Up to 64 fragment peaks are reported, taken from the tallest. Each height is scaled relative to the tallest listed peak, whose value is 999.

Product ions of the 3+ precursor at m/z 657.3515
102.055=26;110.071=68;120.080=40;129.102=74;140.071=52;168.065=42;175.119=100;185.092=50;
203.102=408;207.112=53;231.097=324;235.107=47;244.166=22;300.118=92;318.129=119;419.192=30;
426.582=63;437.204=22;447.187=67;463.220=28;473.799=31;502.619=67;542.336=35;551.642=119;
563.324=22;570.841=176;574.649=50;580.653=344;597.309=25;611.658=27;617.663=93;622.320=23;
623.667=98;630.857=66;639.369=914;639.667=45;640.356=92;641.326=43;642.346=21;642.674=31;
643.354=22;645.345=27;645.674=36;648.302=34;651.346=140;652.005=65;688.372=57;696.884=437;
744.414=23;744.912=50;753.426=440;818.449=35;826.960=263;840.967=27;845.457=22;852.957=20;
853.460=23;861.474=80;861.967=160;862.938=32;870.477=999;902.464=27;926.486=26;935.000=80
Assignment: TESFLDHGHKVRFQLR
Certainty: 0.99
Modified residues: none
Chemical formula: C88H136N28O24
Precursor error: +2.3 ppm
Bonds covered: 11 of 15
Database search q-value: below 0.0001
From protein: Translation initiation factor IF-3 (infC, B2UMJ5)
Position in protein: 120-135
Peak labels:
102.055=26 <imm. E>;110.071=68 <imm. H>;120.080=40 <imm. F>;129.102=74 <none>;140.071=52 <none>;168.065=42 <none>;175.119=100 <y1+>;185.092=50 <none>;
203.102=408 <a2+>;207.112=53 <int SF-CO>;231.097=324 <b2+>;235.107=47 <int SF>;244.166=22 <none>;300.118=92 <b3-H2O+>;318.129=119 <b3+>;419.192=30 <none>;
426.582=63 <none>;437.204=22 <none>;447.187=67 <b4-H2O+>;463.220=28 <int SFLD>;473.799=31 <y7++>;502.619=67 <none>;542.336=35 <y8++>;551.642=119 <y13+++>;
563.324=22 <y4+>;570.841=176 <y9++>;574.649=50 <none>;580.653=344 <y14+++>;597.309=25 <none>;611.658=27 <none>;617.663=93 <none>;622.320=23 <none>;
623.667=98 <y15+++>;630.857=66 <y10-NH3++>;639.369=914 <y10++>;639.667=45 <none>;640.356=92 <none>;641.326=43 <none>;642.346=21 <none>;642.674=31 <none>;
643.354=22 <none>;645.345=27 <none>;645.674=36 <none>;648.302=34 <none>;651.346=140 <parent-H2O+++>;652.005=65 <none>;688.372=57 <y11-NH3++>;696.884=437 <y11++>;
744.414=23 <y12-H2O++>;744.912=50 <y12-NH3++>;753.426=440 <y12++>;818.449=35 <y13-NH3++>;826.960=263 <y13++>;840.967=27 <none>;845.457=22 <none>;852.957=20 <none>;
853.460=23 <none>;861.474=80 <y14-H2O++>;861.967=160 <y14-NH3++>;862.938=32 <none>;870.477=999 <y14++>;902.464=27 <none>;926.486=26 <y15-NH3++>;935.000=80 <y15++>

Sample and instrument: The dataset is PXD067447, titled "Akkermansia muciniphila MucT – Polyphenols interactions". Material from Akkermansia muciniphila ATCC BAA-835 was analysed. Recorded for this sample: strain: MucT (ATCC BAA-835); material: cells; medium: basal medium; treatment: vehicle control; time: 21 h. The peptides result from digestion with trypsin. How were the spectra acquired? On Orbitrap Exploris 480, using HCD.